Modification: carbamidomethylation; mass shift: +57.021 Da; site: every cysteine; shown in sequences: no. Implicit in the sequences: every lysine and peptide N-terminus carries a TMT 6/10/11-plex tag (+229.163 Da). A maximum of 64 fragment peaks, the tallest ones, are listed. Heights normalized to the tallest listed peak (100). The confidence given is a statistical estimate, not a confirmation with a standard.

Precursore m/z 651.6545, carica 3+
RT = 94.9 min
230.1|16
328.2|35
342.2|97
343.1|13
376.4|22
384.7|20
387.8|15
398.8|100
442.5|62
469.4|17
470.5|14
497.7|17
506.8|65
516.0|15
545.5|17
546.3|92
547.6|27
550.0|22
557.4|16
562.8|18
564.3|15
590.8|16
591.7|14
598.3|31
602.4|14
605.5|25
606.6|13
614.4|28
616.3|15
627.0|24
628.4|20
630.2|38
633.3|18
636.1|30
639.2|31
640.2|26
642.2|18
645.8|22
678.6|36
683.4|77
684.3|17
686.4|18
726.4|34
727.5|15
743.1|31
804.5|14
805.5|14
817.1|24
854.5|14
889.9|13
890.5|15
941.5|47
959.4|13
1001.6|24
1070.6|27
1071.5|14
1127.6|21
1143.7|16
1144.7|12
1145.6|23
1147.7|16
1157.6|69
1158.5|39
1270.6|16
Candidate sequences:
- ANMHISESQQEFFR	0.99
Theoretical neutral mass: 1951.9413 Da
Bonds covered: 10 of 13
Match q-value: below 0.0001
Taxon: Homo sapiens
Precursor neutral mass: 1951.942 Da
Peak assignments:
469.4: y3
598.3: y4
726.4: y5
854.5: y6
941.5: y7
1070.6: y8
1157.6: y9
1270.6: y10
636.1: y10²⁺
546.3: b3
683.4: b4
342.2: b4²⁺
398.8: b5²⁺
442.5: b6²⁺
506.8: b7²⁺
614.4: b9²⁺
678.6: b10²⁺
743.1: b11²⁺
889.9: b13²⁺
627.0: y10-H2O²⁺
497.7: b7-H2O²⁺
605.5: b9-H2O²⁺
645.8: prec-H2O³⁺
684.3: b4 iso1
727.5: y5 iso1
1071.5: y8 iso1
1158.5: y9 iso1

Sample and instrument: Origin (species): Homo sapiens. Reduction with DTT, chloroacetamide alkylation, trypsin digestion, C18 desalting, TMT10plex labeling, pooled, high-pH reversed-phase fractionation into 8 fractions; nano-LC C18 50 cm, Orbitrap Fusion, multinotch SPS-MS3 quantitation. Digestion protease: trypsin. Data were collected with CID fragmentation on Orbitrap Fusion. Fragment m/z values are accurate only to about 0.5.